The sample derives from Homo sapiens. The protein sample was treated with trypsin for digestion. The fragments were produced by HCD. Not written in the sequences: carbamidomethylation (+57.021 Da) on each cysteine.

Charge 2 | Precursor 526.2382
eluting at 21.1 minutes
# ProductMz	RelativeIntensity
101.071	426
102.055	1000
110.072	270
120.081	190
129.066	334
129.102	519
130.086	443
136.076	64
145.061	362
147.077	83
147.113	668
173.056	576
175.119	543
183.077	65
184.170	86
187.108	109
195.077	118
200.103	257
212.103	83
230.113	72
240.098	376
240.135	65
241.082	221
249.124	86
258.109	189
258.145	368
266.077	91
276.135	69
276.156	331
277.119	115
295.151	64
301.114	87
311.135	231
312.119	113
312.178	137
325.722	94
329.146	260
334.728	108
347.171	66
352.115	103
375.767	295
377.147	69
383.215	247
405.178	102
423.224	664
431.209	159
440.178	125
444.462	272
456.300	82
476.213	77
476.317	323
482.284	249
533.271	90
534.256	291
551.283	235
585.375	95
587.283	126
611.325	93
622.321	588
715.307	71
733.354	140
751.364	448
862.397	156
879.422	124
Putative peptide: (+43.01)-EQEAQFEK 99%
Modified residues: carbamylation on the N-terminus
Formula: C44H66N12O18
Error: +0.0 ppm
Share of listed intensity explained: 67%
Protein match: Catenin delta-1 (CTNND1, O60716)
Marked peaks: 101.071 [Imm-Q], 102.055 [Imm-E], 120.081 [Imm-F], 129.102 [y1-18], 130.086 [y1-17], 145.061 [a1], 147.113 [y1], 173.056 [b1], 200.103 [int. AQ], 230.113 [int. QE-28], 240.098 [int. QE-18], 249.124 [int. FE-28], 258.109 [int. QE], 258.145 [y2-18], 276.135 [int. QF], 276.156 [y2], 277.119 [int. FE], 301.114 [b2], 311.135 [int. QEA-18], 329.146 [int. QEA], 347.171 [int. AQF], 405.178 [int. QFE], 423.224 [y3], 431.209 [y7-18^2+], 476.213 [int. EAQF], 533.271 [y4-18], 534.256 [y4-17], 551.283 [y4], 622.321 [y5], 733.354 [y6-18], 751.364 [y6], 862.397 [y7-17], 879.422 [y7]